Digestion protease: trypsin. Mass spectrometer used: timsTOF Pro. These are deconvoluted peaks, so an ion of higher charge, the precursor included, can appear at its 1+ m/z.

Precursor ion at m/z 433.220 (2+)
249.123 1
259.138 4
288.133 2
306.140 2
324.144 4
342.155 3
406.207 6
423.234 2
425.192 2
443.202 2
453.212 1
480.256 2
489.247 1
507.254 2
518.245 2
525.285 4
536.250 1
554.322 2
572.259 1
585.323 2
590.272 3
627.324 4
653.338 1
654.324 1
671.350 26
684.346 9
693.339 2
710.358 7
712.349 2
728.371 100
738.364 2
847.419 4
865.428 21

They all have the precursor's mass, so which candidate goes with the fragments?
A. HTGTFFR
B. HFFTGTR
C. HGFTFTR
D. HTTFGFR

Choice C, HGFTFTR. Series b and y, matched ions: 2 for A, 2 for B, 6 for C and 2 for D.

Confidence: firm, 99%
Identified fragments:
728.371 y6
671.350 y5
865.428 prec
710.358 y6-H2O
406.207 y3-NH3
324.144 b3-H2O
259.138 y2-NH3
590.272 b5
342.155 b3
423.234 y3
443.202 b4
507.254 y4-NH3
425.192 b4-H2O
572.259 b5-H2O
453.212 internal GFTF
654.324 y5-NH3
249.123 internal FT
653.338 y5-H2O